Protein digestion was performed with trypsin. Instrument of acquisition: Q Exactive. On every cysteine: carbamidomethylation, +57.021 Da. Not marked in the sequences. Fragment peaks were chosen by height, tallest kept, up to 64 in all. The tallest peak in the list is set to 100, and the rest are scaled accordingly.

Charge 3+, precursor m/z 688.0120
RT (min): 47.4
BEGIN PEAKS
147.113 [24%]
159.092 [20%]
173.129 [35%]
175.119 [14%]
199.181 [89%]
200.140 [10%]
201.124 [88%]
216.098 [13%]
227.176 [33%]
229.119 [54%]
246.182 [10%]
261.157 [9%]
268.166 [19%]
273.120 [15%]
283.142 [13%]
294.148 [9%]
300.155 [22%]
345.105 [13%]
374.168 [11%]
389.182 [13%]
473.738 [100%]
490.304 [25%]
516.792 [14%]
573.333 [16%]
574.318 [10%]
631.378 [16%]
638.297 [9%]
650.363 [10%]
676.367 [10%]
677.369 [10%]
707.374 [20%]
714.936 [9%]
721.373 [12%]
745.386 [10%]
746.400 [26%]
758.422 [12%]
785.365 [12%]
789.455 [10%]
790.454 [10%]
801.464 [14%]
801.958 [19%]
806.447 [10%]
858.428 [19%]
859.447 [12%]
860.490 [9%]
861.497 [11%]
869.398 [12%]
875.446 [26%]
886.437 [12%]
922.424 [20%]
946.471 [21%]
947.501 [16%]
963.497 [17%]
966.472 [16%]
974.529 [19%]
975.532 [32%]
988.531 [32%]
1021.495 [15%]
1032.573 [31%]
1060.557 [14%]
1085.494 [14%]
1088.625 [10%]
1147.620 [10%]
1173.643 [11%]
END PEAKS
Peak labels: {"y1": 147.113, "y2": 294.148, "y5": 638.297, "y6": 785.365, "y7": 922.424, "y8": 1085.494, "b2": 227.176, "y6-CH4SO": 721.373, "y7-CH4SO": 858.428, "y8-CH4SO": 1021.495, "a2": 199.181}
Shortlist: {"LLSSQATYLYHFACLM[+15.9949]K": "fairly confident"}
Calculated mass: 2061.0064 Da; Precursor mass error: +3.8 ppm; Explained intensity: 20%; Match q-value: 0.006; Precursor neutral mass: 2061.014 Da; Order not shown by the fragments: S3-L9, A13-L15